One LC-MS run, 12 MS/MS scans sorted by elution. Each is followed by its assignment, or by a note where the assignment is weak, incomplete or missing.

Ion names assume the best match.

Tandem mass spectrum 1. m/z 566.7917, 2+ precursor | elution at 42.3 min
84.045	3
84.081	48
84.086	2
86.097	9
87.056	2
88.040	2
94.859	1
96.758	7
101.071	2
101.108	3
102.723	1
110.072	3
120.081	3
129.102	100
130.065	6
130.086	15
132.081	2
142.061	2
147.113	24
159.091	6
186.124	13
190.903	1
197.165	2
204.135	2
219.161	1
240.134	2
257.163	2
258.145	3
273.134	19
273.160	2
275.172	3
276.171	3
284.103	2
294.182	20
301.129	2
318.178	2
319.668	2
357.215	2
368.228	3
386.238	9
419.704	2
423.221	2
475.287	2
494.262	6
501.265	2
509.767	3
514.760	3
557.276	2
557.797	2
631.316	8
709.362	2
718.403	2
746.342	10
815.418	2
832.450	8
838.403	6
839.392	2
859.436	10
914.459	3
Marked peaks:
E-H2O immonium	84.045
K-NH3 immonium	84.081
L/I immonium	86.097
D immonium	88.040
K immonium	101.108
H immonium	110.072
F immonium	120.081
y1-H2O	129.102
y1-NH3	130.086
y1	147.113
b3	273.160
y2-H2O	276.171
y2	294.182
b6^2	319.668
int KLD	357.215
b4-H2O	368.228
b4	386.238
b8^2	419.704
y3	423.221
y4	494.262
b5	501.265
y5	631.316
b7	709.362
y6	746.342
b8	838.403
y7	859.436
Shortlist:
1. SGKLDHAEFK at M+1 (99%)
PTMs: none
Calculated mass: 1130.5720 Da
Observed mass: 1131.569 Da (M+1 peak)
Stretches of unproven order: S1-K3

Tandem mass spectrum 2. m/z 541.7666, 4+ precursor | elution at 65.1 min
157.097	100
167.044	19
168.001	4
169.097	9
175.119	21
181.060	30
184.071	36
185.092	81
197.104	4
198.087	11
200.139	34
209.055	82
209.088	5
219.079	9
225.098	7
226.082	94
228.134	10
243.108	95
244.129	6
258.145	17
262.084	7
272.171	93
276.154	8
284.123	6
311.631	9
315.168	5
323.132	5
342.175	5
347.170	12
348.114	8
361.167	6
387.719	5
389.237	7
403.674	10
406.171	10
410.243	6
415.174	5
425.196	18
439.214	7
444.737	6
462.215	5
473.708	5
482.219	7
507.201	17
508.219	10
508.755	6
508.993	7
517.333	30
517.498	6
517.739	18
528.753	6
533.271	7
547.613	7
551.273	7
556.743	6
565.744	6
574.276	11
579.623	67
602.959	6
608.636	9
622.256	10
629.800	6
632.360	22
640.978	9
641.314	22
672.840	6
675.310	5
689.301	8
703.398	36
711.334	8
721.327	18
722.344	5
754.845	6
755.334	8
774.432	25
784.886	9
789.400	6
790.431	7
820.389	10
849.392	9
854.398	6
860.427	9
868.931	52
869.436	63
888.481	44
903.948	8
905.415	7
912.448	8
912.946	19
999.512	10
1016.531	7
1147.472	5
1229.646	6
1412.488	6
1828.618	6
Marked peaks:
b2-H2O	225.098
b2-NH3	226.082
b2	243.108
y2-H2O	258.145
y2	276.154
int ADK	315.168
b3-NH3	323.132
int NVQ	342.175
y7^2	387.719
y3	389.237
y8^2	444.737
y4	517.333
b11-NH3^2	565.744
y16^3	579.623
y17^3	608.636
int PASHDN	622.256
y5	632.360
y18^3	640.978
y18^3 13C	641.314
y12^2	672.840
y6	703.398
y7	774.432
y14^2	784.886
y16^2	868.931
y16^2 13C	869.436
y8	888.481
y17^2	912.448
y17^2 13C	912.946
y9-NH3	999.512
y9	1016.531
y11	1229.646
Shortlist:
1. NQPSPASHDNVQNAADKLEK at M+1 (99%)
PTMs: none
Calculated mass: 2162.0352 Da
Observed mass: 2163.037 Da (M+1 peak)
Stretches of unproven order: N1-Q2, P5-A6, S7-H8, N10-V11, E19-K20

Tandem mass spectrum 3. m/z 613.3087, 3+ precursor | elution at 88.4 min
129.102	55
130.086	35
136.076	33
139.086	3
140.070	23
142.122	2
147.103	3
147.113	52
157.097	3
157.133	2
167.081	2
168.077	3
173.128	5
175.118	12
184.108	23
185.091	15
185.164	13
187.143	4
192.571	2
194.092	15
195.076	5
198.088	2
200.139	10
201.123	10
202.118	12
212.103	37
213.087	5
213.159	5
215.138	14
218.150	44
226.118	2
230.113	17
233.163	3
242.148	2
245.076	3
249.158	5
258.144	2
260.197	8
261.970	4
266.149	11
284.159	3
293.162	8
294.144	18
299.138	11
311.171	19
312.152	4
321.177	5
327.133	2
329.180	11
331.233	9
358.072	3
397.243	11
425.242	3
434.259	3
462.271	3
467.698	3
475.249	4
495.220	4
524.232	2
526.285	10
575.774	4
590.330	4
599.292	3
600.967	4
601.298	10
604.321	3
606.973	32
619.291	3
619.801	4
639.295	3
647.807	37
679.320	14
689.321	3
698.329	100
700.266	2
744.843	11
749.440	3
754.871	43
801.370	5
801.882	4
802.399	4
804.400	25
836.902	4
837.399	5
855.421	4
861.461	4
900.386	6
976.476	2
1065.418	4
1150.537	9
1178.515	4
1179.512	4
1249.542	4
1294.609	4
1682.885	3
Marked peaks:
y1-H2O	129.102
y1-NH3	130.086
y1	147.113
int VI-CO	185.164
int IT-CO	187.143
y2-H2O	200.139
y2-NH3	201.123
a2	202.118
b2-H2O	212.103
b2-NH3	213.087
int VI	213.159
int IT	215.138
y2	218.150
b2	230.113
b3-H2O	311.171
b3-NH3	312.152
b3	329.180
y3	331.233
b4-NH3	425.242
y4	462.271
b5-NH3	526.285
y10^2	575.774
y5	590.330
precursor-H2O^3	606.973
y11^2	619.291
y12-NH3^2	639.295
y12^2	647.807
b13-H2O^2	679.320
y13-H2O^2	689.321
y13^2	698.329
b14-H2O^2	744.843
y14^2	754.871
b15-H2O^2	801.370
b15-NH3^2	801.882
y15^2	804.400
b16-H2O^2	836.902
b16-NH3^2	837.399
y7	861.461
y10	1150.537
y12	1294.609
Shortlist:
1. QTVITGSSSDRDQMLAK at M+1 (99%)
PTMs: none
Calculated mass: 1835.9047 Da
Observed mass: 1836.904 Da (M+1 peak)
Stretches of unproven order: Q1-T2, S8-D10, R11-D12

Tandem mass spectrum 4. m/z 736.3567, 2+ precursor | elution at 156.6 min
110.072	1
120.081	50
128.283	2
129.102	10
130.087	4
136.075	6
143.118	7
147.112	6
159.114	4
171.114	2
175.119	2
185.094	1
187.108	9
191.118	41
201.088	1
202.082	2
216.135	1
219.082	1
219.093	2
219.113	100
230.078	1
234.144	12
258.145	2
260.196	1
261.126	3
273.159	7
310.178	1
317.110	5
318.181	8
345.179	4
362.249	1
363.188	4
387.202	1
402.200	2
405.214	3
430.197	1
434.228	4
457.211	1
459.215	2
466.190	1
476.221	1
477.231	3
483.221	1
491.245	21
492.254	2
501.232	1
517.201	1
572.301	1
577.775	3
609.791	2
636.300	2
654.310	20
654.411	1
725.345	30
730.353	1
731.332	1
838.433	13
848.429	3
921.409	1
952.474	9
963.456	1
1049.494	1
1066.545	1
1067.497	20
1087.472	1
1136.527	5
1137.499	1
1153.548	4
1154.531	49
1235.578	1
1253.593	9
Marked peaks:
F immonium	120.081
y1-H2O	129.102
y1-NH3	130.087
Y immonium	136.075
int AV-CO	143.118
y1	147.112
int VS-CO	159.114
int AV	171.114
int VS	187.108
a2	191.118
int AE	201.088
int N(deam)N-CO	202.082
y2-H2O	216.135
b2	219.113
int N(deam)N	230.078
y2	234.144
int AVS	258.145
int SN(deam)N	317.110
b3	318.181
y3-H2O	345.179
y3	363.188
b4-H2O	387.202
b4	405.214
y4	434.228
y5	491.245
y11^2	577.775
y6-H2O	636.300
y6	654.310
y7	725.345
y8	838.433
y9	952.474
b9-H2O	963.456
y10-H2O	1049.494
y10	1067.497
y11-H2O	1136.527
y11-NH3	1137.499
y11	1154.531
y12-H2O	1235.578
y12	1253.593
Shortlist:
1. FAVSN(deam)NIAYGAESK (95%)
2. FAVSNN(deam)IAYGAESK (5%)
The fragments leave the site open.
PTMs: deamidation on N5
Calculated mass: 1470.6991 Da
Observed mass: 1470.699 Da
Stretches of unproven order: F1-A2

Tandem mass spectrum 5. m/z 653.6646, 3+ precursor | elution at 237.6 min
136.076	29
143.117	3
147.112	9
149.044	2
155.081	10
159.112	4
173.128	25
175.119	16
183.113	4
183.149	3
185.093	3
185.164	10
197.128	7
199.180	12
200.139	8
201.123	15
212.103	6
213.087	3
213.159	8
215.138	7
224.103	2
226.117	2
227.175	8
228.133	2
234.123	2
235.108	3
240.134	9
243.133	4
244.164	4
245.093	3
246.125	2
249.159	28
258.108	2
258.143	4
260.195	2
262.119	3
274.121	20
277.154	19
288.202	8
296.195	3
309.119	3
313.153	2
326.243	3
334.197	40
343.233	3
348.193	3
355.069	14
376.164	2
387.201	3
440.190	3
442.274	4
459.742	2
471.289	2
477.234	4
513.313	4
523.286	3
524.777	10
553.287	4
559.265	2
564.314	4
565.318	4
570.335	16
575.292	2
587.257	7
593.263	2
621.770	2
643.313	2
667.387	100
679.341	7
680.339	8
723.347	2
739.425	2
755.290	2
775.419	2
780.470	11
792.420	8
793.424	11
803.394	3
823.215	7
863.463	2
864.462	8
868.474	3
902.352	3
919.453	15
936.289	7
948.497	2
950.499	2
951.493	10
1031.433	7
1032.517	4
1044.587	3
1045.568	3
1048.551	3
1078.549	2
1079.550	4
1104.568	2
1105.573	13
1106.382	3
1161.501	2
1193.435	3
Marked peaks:
Y immonium	136.076
y1	175.119
int PGA	226.117
a2	249.159
b2	277.154
y2	288.202
y7^2	334.197
b3	348.193
int NNF	376.164
int PNNN	440.190
y4	442.274
b4	477.234
y5	513.313
y6	570.335
int PNNNF	587.257
y7	667.387
y8	780.470
b9	1031.433
Shortlist:
1. IYAEDPNNNFLPGAGPLR at M+1 (99%)
PTMs: none
Calculated mass: 1956.9694 Da
Observed mass: 1957.972 Da (M+1 peak)
Stretches of unproven order: I1-Y2, D5-N9, G15-P16

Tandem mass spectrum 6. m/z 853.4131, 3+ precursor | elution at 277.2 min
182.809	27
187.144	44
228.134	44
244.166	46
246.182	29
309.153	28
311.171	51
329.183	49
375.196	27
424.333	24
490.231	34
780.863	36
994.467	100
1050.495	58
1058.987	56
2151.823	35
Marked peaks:
a2	187.144
int NL	228.134
b3-H2O	311.171
b3	329.183
y3	375.196
y4	490.231
y14^2	780.863
y18^2	994.467
y19^2	1058.987
Shortlist:
1. ITNLEGELQGVNEN(deam)LKEADDAER (45%)
2. ITNLEGELQGVN(deam)ENLKEADDAER (40%)
3. anything else (15%)
The fragments leave the site open.
Observed mass: 2557.217 Da

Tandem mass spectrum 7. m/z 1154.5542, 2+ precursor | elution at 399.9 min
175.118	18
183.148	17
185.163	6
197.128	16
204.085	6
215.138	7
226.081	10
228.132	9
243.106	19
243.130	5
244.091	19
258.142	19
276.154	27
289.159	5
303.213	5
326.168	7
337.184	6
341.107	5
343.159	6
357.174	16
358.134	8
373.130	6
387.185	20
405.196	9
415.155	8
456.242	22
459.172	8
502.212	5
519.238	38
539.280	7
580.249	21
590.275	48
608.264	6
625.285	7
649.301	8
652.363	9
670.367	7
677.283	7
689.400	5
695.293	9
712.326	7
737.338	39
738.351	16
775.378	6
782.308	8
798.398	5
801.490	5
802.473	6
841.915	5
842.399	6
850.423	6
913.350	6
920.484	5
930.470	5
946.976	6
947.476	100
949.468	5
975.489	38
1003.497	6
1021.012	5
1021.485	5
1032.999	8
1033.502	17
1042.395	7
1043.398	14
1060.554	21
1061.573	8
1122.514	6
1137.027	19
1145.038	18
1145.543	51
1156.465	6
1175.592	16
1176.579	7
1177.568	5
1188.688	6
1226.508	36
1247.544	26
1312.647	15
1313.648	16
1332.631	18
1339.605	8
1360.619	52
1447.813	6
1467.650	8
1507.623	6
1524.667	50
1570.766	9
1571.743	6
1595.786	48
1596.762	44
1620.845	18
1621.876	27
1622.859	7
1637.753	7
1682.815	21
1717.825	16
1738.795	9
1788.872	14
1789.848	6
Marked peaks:
b2-NH3	226.081
b2	243.106
int QD	244.091
y2-H2O	258.142
y2	276.154
int DIP	326.168
b3-NH3	341.107
b3	358.134
y3-H2O	387.185
y3	405.196
b4	415.155
y4-NH3	502.212
y4	519.238
y5	590.275
b6-NH3	608.264
b6	625.285
b7-NH3	695.293
b7	712.326
y6	737.338
y13^2	798.398
y14^2	841.915
y7	850.423
y16^2	946.976
y8	947.476
y17^2	975.489
y18^2	1032.999
y18^2 13C	1033.502
y9	1060.554
precursor-H2O^2	1145.038
precursor-NH3^2	1145.543
y10	1175.592
b11	1247.544
y11	1312.647
y11 13C	1313.648
a12	1332.631
b12	1360.619
b14	1570.766
y13	1595.786
y14	1682.815
b15	1717.825
b16	1788.872
Shortlist:
1. NQDGPISPWHDIPLFANEEK at M+1 (99%)
PTMs: none
Calculated mass: 2306.0968 Da
Observed mass: 2307.094 Da (M+1 peak)
Stretches of unproven order: N1-Q2, P5-I6, P8-W9, E19-K20

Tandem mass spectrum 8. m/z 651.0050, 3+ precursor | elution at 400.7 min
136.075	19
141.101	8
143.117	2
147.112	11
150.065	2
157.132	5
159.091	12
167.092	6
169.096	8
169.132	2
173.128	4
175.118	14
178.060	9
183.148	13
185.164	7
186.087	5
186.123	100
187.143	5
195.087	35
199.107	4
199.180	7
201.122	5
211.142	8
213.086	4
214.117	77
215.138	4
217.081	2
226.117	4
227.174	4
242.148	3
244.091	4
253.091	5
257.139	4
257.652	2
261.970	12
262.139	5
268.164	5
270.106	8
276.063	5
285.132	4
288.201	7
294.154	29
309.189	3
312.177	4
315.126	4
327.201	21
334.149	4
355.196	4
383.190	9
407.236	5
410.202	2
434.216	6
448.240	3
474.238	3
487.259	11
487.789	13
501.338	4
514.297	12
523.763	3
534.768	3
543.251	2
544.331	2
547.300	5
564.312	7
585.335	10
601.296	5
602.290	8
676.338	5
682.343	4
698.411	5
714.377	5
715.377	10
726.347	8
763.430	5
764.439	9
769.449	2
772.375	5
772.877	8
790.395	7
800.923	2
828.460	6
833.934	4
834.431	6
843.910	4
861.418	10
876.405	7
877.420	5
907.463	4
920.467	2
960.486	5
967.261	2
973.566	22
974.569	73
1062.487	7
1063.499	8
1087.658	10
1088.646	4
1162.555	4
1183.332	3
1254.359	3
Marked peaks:
Y immonium	136.075
y1	147.112
W immonium	159.091
a2	167.092
b2	195.087
y2	262.139
b3	294.154
b4	407.236
y7^2	410.202
y4	448.240
b6-NH3	602.290
b7	676.338
y6	682.343
y14^2	772.375
y14^2 13C	772.877
y8	876.405
y9	1062.487
y9 13C	1063.499
Shortlist:
1. GHVLPN(deam)GLVWGHAYSVDK at M+1 (90%)
PTMs: deamidation on N6
Calculated mass: 1948.9795 Da
Observed mass: 1949.993 Da (M+1 peak)
Stretches of unproven order: G1-H2, P5-G7, L8-V9, A13-Y14, S15-V16

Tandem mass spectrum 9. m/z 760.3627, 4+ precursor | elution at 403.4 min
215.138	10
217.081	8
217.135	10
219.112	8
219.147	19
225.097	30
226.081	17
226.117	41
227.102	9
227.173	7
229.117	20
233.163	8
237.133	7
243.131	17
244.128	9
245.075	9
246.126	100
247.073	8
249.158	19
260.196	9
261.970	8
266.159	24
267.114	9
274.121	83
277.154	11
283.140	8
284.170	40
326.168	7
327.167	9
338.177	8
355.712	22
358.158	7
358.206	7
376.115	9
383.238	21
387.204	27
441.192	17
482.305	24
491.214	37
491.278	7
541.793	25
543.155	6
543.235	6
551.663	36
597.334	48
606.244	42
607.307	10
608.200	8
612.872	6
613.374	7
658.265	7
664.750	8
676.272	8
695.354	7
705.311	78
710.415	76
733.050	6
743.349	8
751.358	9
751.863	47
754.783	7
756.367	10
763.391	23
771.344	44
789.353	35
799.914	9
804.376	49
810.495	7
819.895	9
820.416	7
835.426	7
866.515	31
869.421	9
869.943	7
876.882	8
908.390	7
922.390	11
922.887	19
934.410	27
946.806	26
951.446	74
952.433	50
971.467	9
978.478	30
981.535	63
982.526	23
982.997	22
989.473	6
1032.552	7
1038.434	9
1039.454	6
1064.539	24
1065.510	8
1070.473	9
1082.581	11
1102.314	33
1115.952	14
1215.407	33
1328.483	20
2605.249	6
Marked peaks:
b2	217.081
y2-H2O	266.159
y2	284.170
y6^2	355.712
int DEL	358.158
int MDE	376.115
y3	383.238
y4	482.305
y9^2	491.278
y10^2	541.793
b5-H2O	543.235
y5	597.334
b6-H2O	658.265
b6	676.272
y6	710.415
b7-H2O	771.344
b7	789.353
y14^2	799.914
y8	866.515
b15^2	922.390
b15^2 13C	922.887
b8-H2O	934.410
b8	952.433
y17^2	978.478
y9	981.535
y10	1082.581
Shortlist:
1. ESTKDDIYMDELKDC(cam)LTN(deam)GVLDVVHK (99%)
PTMs: carbamidomethylation on C15 and deamidation on N18
Calculated mass: 3037.4260 Da
Observed mass: 3037.422 Da
Stretches of unproven order: E1-S2, T3-D6, D10-L12, K13-C15, G19-V20, H25-K26

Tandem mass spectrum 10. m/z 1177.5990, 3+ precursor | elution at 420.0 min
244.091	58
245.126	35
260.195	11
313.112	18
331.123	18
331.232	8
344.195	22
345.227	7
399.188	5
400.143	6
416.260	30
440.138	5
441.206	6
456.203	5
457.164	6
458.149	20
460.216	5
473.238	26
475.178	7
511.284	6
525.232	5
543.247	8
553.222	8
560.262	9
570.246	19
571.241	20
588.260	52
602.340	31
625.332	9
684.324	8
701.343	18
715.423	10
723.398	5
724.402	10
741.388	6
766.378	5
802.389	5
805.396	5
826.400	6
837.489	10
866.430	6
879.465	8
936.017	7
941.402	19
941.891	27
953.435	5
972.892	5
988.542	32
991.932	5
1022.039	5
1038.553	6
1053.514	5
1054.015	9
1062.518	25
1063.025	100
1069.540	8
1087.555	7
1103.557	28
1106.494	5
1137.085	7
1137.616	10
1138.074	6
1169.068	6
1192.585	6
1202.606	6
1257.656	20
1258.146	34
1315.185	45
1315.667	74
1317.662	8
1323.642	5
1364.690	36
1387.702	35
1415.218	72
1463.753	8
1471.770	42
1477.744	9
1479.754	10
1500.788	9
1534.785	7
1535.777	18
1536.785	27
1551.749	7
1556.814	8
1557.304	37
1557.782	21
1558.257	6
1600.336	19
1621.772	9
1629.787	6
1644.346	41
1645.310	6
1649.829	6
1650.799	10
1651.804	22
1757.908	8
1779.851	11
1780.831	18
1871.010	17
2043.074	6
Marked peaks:
b2	244.091
b3-H2O	313.112
b3	331.123
y3	345.227
b4-H2O	400.143
y4	416.260
b5-H2O	457.164
b5-NH3	458.149
b5	475.178
a6	560.262
b6-H2O	570.246
b6-NH3	571.241
b6	588.260
y5	602.340
b7-NH3	684.324
b7	701.343
y6	715.423
b8	802.389
y15^2	879.465
y16^2	936.017
y8	988.542
y18^2	1022.039
b20-H2O^2	1063.025
y9	1103.557
y20^2	1137.085
y21-NH3^2	1192.585
b12	1257.656
y23^2	1315.185
y24^2	1364.690
y12	1387.702
y25^2	1415.218
y26^2	1471.770
y13	1500.788
y28^2	1556.814
y28^2 13C	1557.304
b28^2	1557.782
y29^2	1600.336
b30^2	1649.829
y15	1757.908
y16	1871.010
y18	2043.074
Shortlist:
1. NESSGLLTVDLQTEGDIKEIANVDC(cam)LLWAIGR at M+1 (99%)
PTMs: carbamidomethylation on C25
Calculated mass: 3528.7770 Da
Observed mass: 3529.775 Da (M+1 peak)
Stretches of unproven order: N1-E2, D10-Q12, T13-E14, G15-D16, K18-E19, A21-V23, C25-L26, G31-R32

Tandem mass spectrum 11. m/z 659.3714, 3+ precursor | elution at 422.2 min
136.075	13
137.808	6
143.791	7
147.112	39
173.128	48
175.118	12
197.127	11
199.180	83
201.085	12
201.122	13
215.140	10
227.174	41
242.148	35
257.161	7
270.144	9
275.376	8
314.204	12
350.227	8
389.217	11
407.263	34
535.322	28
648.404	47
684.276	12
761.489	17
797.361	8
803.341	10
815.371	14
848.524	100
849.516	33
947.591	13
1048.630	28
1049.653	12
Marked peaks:
y1	147.112
int TV-CO	173.128
int IT-H2O	197.127
a2	199.180
int AE	201.085
int TV	201.122
int IT	215.140
b2	227.174
int LQ	242.148
a3	314.204
int LQF	389.217
y3	407.263
y4	535.322
y5	648.404
y6	761.489
b8-H2O	797.361
b8	815.371
y7	848.524
y8	947.591
y9	1048.630
Shortlist:
1. IIDN(deam)GTAEITVSLLQFLK (90%)
PTMs: deamidation on N4
Calculated mass: 1975.0878 Da
Observed mass: 1975.092 Da
Stretches of unproven order: D3-E8, F16-L17

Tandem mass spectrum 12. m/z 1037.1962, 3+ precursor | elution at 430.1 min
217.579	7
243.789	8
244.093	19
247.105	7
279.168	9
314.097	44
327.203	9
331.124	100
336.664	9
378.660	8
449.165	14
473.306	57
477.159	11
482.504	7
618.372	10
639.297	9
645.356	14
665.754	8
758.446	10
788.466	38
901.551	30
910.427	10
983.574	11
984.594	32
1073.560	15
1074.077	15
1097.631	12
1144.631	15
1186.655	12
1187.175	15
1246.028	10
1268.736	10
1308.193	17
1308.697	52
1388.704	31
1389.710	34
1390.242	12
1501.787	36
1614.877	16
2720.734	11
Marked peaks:
int NE	244.093
b3-NH3	314.097
int PTK	327.203
b3	331.124
y4	473.306
b4-NH3	477.159
y7	788.466
y8	901.551
y20^2	1073.560
y11	1144.631
y22^2	1186.655
y25^2	1308.193
y25^2 13C	1308.697
y13	1388.704
y26^2	1389.710
y14	1501.787
y15	1614.877
Shortlist:
1. SNEYGGELLAAFELLLDEGADLPFAPTKK at M+1 (90%)
PTMs: none
Calculated mass: 3107.5703 Da
Observed mass: 3108.567 Da (M+1 peak)
Stretches of unproven order: S1-E3, G5-E7, A10-L14, D17-E18, G19-D21, P23-A25, P26-K29

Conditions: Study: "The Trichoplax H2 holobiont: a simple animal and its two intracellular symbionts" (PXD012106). The sample was prepared from Trichoplax sp. H2. Sample conditions: material: whole animals. Cleavage enzyme: trypsin. Measured on Q Exactive (HCD).